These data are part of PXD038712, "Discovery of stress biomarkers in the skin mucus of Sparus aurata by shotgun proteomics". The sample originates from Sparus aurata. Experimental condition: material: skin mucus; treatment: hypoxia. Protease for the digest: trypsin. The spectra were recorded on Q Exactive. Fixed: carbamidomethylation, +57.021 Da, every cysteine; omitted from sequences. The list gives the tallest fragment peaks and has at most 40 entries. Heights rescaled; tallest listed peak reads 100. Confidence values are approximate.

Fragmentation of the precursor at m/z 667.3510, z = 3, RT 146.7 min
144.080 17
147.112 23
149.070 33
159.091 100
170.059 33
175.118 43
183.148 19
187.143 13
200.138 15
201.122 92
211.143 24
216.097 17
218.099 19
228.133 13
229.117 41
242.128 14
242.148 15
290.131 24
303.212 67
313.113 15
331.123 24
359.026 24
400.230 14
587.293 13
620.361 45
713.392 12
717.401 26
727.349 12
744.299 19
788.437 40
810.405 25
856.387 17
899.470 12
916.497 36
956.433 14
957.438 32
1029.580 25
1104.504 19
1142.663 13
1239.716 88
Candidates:
  WMDTNLPLLQAWLDKR: 0.99
Precursor error: -1.9 ppm
Share of listed intensity explained: 72%
Bond coverage: 8 of 15
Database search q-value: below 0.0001
Protein: Aminopeptidase (ERAP1, A0A671WWW6)
Residues: 917-932
Order not fixed by the main ion series: W1-L6, W12-D14
Assignments: 159.091 = W immonium, 175.118 = y1, 183.148 = int. LP-CO, 200.138 = int. NL-CO, 201.122 = int. LD-CO, 211.143 = int. LP, 216.097 = int. TN, 228.133 = int. NL, 229.117 = int. LD, 242.148 = int. LQ, 290.131 = a2, 303.212 = y2, 313.113 = int. DTN-H2O, 331.123 = int. DTN, 400.230 = y3-H2O, 620.361 = y10++, 717.401 = y5, 744.299 = b6-NH3, 788.437 = y6, 899.470 = y7-NH3, 916.497 = y7, 1029.580 = y8, 1142.663 = y9, 1239.716 = y10